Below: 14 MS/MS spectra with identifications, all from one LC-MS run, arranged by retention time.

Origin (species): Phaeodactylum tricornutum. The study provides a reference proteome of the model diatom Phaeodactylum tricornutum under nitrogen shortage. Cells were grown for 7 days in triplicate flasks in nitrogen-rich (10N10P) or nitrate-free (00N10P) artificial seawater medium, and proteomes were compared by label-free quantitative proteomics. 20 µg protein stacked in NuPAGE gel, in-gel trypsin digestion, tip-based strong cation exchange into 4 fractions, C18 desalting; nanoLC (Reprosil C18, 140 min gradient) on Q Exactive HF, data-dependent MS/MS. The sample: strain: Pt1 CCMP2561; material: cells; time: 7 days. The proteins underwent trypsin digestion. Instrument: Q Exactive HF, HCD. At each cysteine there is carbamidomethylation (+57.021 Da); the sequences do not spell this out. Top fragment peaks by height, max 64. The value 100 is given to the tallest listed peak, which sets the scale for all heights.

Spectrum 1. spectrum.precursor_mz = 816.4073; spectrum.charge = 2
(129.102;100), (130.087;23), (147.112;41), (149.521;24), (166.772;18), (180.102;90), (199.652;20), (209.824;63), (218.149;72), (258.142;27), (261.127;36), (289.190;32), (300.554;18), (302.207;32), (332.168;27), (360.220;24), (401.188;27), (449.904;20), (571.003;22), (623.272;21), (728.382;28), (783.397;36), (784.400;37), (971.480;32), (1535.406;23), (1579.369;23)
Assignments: 129.102: y1-H2O, 130.087: y1-NH3, 147.112: y1, 218.149: y2, 261.127: b2, 289.190: y3, 332.168: b3, 360.220: y4, 401.188: b4-H2O, 784.400: precursor-CH4SO^2+, 971.480: y10
Candidates, best first: {"IM(ox)ASIEHSQTSAAAAK": "90%"}

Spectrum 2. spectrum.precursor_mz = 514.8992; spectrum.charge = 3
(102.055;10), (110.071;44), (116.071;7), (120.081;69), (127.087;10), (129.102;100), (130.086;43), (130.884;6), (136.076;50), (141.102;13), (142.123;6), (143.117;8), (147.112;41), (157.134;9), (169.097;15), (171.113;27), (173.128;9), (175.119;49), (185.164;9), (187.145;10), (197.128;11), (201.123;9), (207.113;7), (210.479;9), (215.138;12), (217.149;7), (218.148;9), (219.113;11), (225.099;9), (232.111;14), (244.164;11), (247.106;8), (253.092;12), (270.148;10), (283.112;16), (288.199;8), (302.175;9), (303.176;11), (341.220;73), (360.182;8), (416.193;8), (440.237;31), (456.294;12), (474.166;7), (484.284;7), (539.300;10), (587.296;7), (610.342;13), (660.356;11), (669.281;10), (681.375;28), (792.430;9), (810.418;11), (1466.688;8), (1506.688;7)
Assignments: 102.055: imm. E, 110.071: imm. H, 136.076: imm. Y, 175.119: y1, 247.106: b2-CH4SO, 283.112: a2, 303.176: y2, 440.237: y3, 474.166: b3, 539.300: y4, 610.342: y5, 681.375: y6, 810.418: y7
Candidates, best first: {"M(ox)YYCVEAAVHQR": "99%"}

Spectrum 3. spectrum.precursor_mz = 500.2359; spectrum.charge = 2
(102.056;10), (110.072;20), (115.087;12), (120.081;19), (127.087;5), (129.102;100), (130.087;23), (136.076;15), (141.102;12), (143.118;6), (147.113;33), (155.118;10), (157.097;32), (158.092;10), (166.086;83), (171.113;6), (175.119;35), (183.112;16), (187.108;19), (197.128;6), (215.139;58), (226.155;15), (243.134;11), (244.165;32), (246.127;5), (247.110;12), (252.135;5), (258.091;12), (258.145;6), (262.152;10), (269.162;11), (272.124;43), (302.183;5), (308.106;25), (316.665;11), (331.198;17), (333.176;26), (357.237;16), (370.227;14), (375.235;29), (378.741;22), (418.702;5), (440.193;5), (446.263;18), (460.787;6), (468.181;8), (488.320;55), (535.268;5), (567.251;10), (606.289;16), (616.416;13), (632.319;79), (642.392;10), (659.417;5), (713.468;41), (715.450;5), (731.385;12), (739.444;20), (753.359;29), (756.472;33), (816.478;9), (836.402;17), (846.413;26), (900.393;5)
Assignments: 102.056: imm. E, 120.081: imm. F, 129.102: y1-H2O, 130.087: y1-NH3, 147.113: y1, 183.112: b2-CH4SO, 247.110: b2, 258.145: y2-H2O, 333.176: y3, 446.263: y4, 606.289: y5, 753.359: y6, 900.393: y7
Candidates, best first: {"VM(ox)FCIGEK": "90%"}

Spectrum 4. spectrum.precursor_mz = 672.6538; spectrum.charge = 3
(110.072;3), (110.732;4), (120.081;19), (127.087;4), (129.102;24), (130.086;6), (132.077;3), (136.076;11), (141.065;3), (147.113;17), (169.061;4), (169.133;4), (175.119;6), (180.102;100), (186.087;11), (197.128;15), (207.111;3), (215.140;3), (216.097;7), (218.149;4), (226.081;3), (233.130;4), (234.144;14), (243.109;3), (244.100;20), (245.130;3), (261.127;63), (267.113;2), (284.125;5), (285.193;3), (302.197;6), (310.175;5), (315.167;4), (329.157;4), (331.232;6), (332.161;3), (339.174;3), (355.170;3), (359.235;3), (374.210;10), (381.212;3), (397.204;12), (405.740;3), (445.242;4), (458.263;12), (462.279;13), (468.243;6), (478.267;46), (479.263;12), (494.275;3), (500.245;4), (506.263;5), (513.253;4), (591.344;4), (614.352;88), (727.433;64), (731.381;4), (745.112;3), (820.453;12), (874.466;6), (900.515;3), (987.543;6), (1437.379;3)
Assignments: 120.081: imm. F, 129.102: y1-H2O, 130.086: y1-NH3, 136.076: imm. Y, 147.113: y1, 169.061: b2-NH3, 186.087: b2, 216.097: SGA internal, 234.144: y2, 315.167: TNV internal, 332.161: PFS internal, 381.212: y3, 445.242: y9-H2O^2+, 478.267: y4, 500.245: b5, 591.344: y5, 820.453: y8
Candidates, best first: {"ANTNVYANM(ox)NSGATLPFSK": "90%"}

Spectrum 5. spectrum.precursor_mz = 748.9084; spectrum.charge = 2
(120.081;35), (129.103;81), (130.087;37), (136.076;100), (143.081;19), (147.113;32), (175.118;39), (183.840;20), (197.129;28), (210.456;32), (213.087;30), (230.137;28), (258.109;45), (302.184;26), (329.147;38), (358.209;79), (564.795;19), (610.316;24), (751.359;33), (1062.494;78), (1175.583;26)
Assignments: 129.103: y1-H2O, 130.087: y1-NH3, 143.081: b2, 147.113: y1, 258.109: b3, 329.147: b4, 358.209: y3
Candidates, best first: {"AADAVASLQAQLPNK": "90%"}

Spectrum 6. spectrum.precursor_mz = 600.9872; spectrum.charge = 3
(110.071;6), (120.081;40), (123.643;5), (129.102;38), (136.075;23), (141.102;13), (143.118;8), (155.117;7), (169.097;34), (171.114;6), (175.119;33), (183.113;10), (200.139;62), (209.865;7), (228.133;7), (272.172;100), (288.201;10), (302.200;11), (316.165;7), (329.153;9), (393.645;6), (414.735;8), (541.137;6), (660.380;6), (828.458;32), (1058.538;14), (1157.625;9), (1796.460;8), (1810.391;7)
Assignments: 120.081: imm. F, 175.119: y1, 200.139: a2, 228.133: b2, 414.735: y7^2+, 660.380: y5, 828.458: y7, 1058.538: y9, 1157.625: y10
Candidates, best first: {"NLFTPAVETPAEKVER": "90%"}

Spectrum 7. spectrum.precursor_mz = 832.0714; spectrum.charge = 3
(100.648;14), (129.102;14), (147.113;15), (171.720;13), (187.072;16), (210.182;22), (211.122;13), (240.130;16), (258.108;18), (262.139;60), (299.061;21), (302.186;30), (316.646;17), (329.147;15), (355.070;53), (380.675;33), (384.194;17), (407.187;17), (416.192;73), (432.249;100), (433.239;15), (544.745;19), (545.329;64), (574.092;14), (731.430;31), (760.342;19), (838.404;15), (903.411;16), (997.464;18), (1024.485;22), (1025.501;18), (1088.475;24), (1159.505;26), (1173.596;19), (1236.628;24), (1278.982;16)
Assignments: 129.102: y1-H2O, 147.113: y1, 187.072: GE internal, 211.122: b2-NH3, 258.108: GEA internal, 262.139: y2, 316.646: b6^2+, 329.147: AAAD internal, 380.675: b7^2+, 407.187: b8-H2O^2+, 416.192: b8^2+, 432.249: y4, 544.745: b11^2+, 545.329: y5, 731.430: y7, 760.342: b7, 1024.485: b11-CH4SO, 1088.475: b11, 1159.505: b12, 1236.628: y12
Candidates, best first: {"ARGEAM(ox)QAAADAVDSGM(ox)VSVIGLDK": "90%"}

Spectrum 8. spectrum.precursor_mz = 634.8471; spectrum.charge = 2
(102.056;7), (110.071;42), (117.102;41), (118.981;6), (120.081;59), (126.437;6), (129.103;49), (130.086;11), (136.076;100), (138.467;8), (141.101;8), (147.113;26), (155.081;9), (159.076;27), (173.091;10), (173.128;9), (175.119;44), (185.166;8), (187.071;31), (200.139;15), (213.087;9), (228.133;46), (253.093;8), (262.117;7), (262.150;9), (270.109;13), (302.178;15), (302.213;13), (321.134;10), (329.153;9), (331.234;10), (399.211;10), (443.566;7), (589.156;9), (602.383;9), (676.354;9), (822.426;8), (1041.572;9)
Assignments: 102.056: imm. E, 120.081: imm. F, 129.103: y1-H2O, 130.086: y1-NH3, 136.076: imm. Y, 147.113: y1, 200.139: a2, 228.133: b2, 331.234: y3, 602.383: y6, 1041.572: y9
Candidates, best first: {"VQFYEGTIIAK": "90%"}

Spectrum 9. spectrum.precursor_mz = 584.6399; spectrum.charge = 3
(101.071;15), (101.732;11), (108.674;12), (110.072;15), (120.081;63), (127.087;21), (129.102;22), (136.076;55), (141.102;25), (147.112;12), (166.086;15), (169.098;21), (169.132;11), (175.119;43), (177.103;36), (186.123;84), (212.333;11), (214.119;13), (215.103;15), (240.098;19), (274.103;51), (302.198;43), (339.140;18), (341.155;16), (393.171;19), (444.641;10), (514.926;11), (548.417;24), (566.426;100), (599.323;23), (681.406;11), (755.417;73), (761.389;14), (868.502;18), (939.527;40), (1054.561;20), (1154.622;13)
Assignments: 101.071: imm. Q, 110.072: imm. H, 175.119: y1, 186.123: a2, 214.119: b2, 599.323: y5, 755.417: y7, 761.389: y14-NH3^2+, 868.502: y8, 939.527: y9, 1054.561: y10
Candidates, best first: {"NVQQEVDALGVSHLSR": "90%"}

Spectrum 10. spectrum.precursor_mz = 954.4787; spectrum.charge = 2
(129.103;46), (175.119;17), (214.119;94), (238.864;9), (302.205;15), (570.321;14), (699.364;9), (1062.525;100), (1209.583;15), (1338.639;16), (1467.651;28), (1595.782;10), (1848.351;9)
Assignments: 175.119: y1, 214.119: b2, 570.321: b5, 699.364: b6, 1062.525: y10, 1209.583: y11, 1338.639: y12, 1467.651: y13, 1595.782: y14
Candidates, best first: {"VNVKEEFPEASFGEVAR": "90%"}

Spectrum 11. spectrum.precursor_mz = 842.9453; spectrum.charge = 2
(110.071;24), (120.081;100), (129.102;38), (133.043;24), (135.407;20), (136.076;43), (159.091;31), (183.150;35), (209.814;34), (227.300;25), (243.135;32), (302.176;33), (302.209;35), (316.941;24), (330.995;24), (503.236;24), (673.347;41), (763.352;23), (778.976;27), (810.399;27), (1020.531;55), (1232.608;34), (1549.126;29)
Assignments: 110.071: imm. H, 133.043: imm. C(cam), 243.135: b2, 503.236: y4, 673.347: y6, 810.399: y7, 1020.531: y9, 1232.608: y11
Candidates, best first: {"LEPIPDPIHGLPCAR": "90%"}

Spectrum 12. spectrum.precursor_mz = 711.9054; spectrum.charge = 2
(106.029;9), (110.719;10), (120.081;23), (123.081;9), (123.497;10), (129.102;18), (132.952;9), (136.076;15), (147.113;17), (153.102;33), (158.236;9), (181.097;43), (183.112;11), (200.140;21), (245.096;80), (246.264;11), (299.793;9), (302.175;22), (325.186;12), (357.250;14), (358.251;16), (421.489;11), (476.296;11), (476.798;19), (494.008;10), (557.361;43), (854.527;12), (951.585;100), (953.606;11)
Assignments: 129.102: y1-H2O, 147.113: y1, 200.140: a2, 325.186: b3, 476.296: y9^2+, 557.361: y5, 854.527: y8, 951.585: y9
Candidates, best first: {"NLPM(ox)PPSLPLSLK": "90%"}

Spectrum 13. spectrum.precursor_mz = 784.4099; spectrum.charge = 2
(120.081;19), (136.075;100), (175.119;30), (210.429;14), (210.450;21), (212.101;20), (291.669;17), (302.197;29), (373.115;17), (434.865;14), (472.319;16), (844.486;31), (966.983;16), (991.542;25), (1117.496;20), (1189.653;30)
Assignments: 120.081: imm. F, 136.075: imm. Y, 175.119: y1, 212.101: NP internal, 472.319: y4, 844.486: y8, 991.542: y9, 1189.653: y11
Candidates, best first: {"YTNPTFGSLDLAIR": "90%"}

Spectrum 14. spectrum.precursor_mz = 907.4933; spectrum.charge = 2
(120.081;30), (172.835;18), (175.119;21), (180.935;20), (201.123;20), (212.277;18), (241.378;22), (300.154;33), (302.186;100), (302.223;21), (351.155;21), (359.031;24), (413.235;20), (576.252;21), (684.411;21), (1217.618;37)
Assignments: 175.119: y1, 300.154: b3, 413.235: b4, 1217.618: y10
Candidates, best first: {"AIDILAPNILVNNYDR": "90%"}